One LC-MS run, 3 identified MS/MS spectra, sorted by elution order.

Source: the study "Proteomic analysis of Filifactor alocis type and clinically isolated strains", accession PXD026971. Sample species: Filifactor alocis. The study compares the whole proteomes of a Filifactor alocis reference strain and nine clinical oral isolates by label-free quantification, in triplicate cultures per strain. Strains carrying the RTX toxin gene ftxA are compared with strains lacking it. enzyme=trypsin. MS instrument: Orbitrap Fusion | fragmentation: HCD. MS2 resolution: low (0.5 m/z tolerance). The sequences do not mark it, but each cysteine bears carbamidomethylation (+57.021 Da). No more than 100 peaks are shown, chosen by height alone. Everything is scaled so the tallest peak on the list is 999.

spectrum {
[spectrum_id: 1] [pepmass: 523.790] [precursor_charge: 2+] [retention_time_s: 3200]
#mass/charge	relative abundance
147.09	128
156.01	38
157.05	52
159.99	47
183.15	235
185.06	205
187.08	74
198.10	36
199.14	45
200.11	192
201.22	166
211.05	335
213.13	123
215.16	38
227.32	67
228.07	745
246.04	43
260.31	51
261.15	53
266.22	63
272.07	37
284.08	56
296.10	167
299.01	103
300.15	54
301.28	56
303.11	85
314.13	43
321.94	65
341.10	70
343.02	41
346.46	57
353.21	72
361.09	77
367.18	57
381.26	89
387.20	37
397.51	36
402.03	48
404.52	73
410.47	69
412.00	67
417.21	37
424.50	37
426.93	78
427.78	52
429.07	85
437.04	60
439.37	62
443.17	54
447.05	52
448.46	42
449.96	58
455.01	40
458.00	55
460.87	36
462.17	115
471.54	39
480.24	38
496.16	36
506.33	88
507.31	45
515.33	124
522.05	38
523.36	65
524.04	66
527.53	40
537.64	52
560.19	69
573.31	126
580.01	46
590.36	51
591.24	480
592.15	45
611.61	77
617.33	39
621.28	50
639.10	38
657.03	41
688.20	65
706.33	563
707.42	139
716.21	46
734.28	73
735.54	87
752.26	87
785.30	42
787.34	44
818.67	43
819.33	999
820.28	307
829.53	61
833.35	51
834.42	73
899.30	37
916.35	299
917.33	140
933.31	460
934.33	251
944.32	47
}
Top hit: LNLDETTLK
Confidence in the match: 0.99
Mods: none | Protein: Type I restriction enzyme endonuclease subunit (hsdR, D6GQR3) | Measured neutral mass: 1045.565 Da
Labelled peaks: 819.33 -> y7 | 228.07 -> b2 | 706.33 -> y6 | 591.24 -> y5 | 933.31 -> y8 | 211.05 -> b2-NH3 | 820.28 -> y7 M+1 | 916.35 -> y8-NH3 | 934.33 -> y8 M+1 | 200.11 -> a2 | 296.10 -> y5++ | 917.33 -> y8-NH3 M+1 | 707.42 -> y6 M+1 | 147.09 -> y1 | 573.31 -> y5-H2O | 462.17 -> y4 | 361.09 -> y3 | 341.10 -> b3 | 592.15 -> y5 M+1 | 787.34 -> b7

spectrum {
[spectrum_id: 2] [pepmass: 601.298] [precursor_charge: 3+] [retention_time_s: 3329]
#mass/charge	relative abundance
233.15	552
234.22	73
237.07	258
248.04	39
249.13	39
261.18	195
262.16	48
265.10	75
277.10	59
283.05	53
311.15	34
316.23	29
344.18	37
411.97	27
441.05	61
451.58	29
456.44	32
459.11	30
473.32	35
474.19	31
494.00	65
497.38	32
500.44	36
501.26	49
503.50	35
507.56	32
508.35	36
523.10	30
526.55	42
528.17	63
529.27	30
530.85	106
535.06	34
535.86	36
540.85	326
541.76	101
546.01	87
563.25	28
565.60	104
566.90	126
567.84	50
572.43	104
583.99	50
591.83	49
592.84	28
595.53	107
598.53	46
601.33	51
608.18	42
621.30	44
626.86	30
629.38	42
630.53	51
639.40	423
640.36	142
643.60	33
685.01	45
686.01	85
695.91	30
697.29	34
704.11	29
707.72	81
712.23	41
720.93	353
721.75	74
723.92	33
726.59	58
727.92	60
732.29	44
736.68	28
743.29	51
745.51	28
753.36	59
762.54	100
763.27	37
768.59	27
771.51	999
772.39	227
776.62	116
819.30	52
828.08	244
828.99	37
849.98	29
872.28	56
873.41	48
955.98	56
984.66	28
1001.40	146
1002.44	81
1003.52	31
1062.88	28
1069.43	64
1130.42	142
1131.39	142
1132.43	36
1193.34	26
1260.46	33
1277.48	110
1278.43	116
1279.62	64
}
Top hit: FLTYFEEENRPQTK
Confidence in the match: 0.99
Mods: none | Protein: Aspartate-semialdehyde dehydrogenase (asd, D6GSA1) | Measured neutral mass: 1800.872 Da
Labelled peaks: 771.51 -> y12++ | 233.15 -> a2 | 639.40 -> y10++ | 720.93 -> y11++ | 237.07 -> y4++ | 828.08 -> y13++ | 261.18 -> b2 | 1001.40 -> y8 | 1130.42 -> y9 | 1277.48 -> y10 | 595.53 -> prec-H2O+++ | 565.60 -> y9++ | 762.54 -> y12-H2O++ | 1002.44 -> y8 M+1 | 872.28 -> y7 | 743.29 -> y6 | 501.26 -> y8++ | 629.38 -> y5 | 248.04 -> y2 | 473.32 -> y4

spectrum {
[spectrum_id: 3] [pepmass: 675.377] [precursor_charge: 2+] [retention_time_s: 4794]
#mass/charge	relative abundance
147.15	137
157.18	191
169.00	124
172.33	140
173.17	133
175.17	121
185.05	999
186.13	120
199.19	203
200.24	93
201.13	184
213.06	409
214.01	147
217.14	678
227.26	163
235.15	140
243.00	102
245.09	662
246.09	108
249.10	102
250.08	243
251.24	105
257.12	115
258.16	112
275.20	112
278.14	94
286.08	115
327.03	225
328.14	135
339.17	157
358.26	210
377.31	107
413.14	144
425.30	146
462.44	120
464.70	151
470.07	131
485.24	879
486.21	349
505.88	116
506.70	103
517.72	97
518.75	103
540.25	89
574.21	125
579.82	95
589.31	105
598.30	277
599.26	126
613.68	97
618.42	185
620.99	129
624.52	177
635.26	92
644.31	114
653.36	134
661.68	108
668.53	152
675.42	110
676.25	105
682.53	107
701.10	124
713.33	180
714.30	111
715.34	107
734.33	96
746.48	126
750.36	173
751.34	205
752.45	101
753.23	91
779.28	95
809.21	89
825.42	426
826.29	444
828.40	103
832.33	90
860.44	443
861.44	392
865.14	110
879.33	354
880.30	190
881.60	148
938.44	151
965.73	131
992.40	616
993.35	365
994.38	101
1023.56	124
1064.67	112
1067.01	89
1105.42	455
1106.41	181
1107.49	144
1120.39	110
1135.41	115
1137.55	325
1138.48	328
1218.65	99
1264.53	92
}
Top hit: IVNYFDIPIQK
Confidence in the match: 0.99
Mods: none | Protein: SLH domain-containing protein (HMPREF0389_01391, D6GTF3) | Measured neutral mass: 1348.739 Da
Labelled peaks: 185.05 -> a2 | 485.24 -> y4 | 860.44 -> y7 | 213.06 -> b2 | 486.21 -> y4 M+1 | 1137.55 -> y9 | 598.30 -> y5 | 327.03 -> b3 | 713.33 -> y6 | 147.15 -> y1 | 599.26 -> y5 M+1 | 1023.56 -> y8 | 257.12 -> y2-H2O | 275.20 -> y2 | 734.33 -> b6-H2O